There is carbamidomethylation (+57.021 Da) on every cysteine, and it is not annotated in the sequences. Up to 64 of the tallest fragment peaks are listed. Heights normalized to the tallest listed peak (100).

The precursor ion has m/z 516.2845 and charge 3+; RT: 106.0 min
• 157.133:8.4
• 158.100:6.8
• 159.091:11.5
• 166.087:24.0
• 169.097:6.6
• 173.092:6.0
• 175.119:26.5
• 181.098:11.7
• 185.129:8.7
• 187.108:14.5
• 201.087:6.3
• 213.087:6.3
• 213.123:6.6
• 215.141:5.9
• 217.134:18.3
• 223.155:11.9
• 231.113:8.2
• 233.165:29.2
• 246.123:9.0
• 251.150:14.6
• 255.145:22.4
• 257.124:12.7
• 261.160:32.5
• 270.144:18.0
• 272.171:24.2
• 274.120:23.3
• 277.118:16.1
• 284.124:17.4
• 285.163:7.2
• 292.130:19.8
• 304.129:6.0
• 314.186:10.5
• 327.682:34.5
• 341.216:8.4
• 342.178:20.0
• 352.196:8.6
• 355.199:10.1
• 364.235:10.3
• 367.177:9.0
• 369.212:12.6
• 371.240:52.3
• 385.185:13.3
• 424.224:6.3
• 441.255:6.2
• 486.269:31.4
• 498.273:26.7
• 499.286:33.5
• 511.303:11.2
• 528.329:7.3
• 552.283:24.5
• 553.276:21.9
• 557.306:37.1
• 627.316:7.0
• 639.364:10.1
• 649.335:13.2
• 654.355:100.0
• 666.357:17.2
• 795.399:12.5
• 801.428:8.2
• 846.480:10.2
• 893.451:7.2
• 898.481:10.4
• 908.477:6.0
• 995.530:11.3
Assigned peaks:
y1: 175.12
y4: 553.28
y5: 666.36
y6: 795.40
y7: 908.48
b2: 251.15
b3: 364.24
b4: 511.30
b5: 639.36
b7^2: 441.26
y5-NH3: 649.34
a2: 223.16
Peptide candidates:
1. HILFQLELTNYR: near certain
PTMs: none
Formula: C72H111N19O19
Error: +0.8 ppm
Bonds covered: 8 of 11
Source protein: Uncharacterized protein (Rmet_4753, Q1LE11)
Residues: 146-157
Taxon: Cupriavidus metallidurans
Neutral mass: 1545.832 Da
Residues whose order the peaks leave open: H1-I2, T9-Y11
Another precursor seems to contribute: IFYQPPFPADVPR [z=3] - b2 261.16, y2 272.17, y3 371.24, b3 424.22, y4 486.27, b4 552.28, y5 557.31, y6 654.36, y7 801.43, b7 893.45, y8 898.48, y9 995.53

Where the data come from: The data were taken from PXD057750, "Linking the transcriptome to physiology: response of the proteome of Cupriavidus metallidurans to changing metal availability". This one is from Cupriavidus metallidurans CH34. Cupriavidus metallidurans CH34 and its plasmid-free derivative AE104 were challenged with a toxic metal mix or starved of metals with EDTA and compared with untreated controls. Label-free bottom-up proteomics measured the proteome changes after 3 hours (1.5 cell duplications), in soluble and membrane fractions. Sample details: medium: Tris-buffered mineral salt medium with sodium gluconate. The proteins underwent trypsin digestion. The mass spectrometer used was Orbitrap Exploris 480, with HCD as the fragmentation method.